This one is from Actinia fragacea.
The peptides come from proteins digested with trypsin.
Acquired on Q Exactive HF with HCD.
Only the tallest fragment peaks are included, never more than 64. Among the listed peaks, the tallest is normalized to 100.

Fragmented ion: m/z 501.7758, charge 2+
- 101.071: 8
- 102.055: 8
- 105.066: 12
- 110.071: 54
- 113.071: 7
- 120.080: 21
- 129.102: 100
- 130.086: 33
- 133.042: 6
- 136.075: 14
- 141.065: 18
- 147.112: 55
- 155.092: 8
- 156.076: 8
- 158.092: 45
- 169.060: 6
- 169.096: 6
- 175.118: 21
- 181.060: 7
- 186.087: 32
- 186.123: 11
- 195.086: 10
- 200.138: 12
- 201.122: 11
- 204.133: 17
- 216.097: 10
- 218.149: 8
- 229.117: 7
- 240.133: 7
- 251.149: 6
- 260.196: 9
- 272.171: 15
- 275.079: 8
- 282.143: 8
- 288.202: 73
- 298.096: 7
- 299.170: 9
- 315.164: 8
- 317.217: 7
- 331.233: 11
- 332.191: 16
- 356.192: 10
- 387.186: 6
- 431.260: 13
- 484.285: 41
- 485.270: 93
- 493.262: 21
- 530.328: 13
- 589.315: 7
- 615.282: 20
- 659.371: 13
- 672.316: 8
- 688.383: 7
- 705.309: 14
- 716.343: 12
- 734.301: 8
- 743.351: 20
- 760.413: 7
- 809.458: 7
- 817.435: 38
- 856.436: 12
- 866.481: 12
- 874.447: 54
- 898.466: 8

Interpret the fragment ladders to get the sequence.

A neutral mass of 1001.537 Da follows from the precursor at m/z 501.7758 with charge 2+.

Start at 19.018 (water plus a proton) and follow the y series from the C-terminus:
y1 147.112: +128.094 = K
y2 260.196: +113.084 = L/I
y3 331.233: +71.037 = A
y5 589.315: +258.082 = maybe E + E
y6 688.383: +99.068 = V
y? 874.447: +186.064 = a gap that may be W, or A + D, or E + G (this step gives no order)
Mass difference, last y ion to MH+: 128.10 = K

b-ion series, N-terminus onward, starting at 1.007 (a proton):
b2 186.123: +185.116 = a gap that may be G + K (this step gives no order)
b3 315.164: +129.041 = E
b? 672.316: +357.152 = unidentified residues
b? 743.351: +71.035 = A
b? 856.436: +113.085 = L/I
The whole peptide (MH+ - H2O) lies 128.10 above the last b ion, matching K

Given the precursor mass, the b ion at 186.123 and the y ion at 874.447 break bonds that are 57.02 apart: G

These steps get as far as KGEV<gap 258.082>ALK, leaving the gaps open. Mass does not tell L from I, so L stands for either.

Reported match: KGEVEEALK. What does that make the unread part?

- EE: calculated 258.085, observed 258.082
The whole peptide comes to 1001.539 Da, against 1001.537 measured.

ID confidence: secure, 99%
Peak identities: 102.055 (imm E); 129.102 (y1-H2O); 130.086 (y1-NH3); 147.112 (y1); 169.096 (b2-NH3); 186.123 (b2); 260.196 (y2); 315.164 (b3); 331.233 (y3); 493.262 (p-NH3(2+)); 589.315 (y5); 672.316 (b6); 688.383 (y6); 743.351 (b7); 856.436 (b8); 874.447 (y8)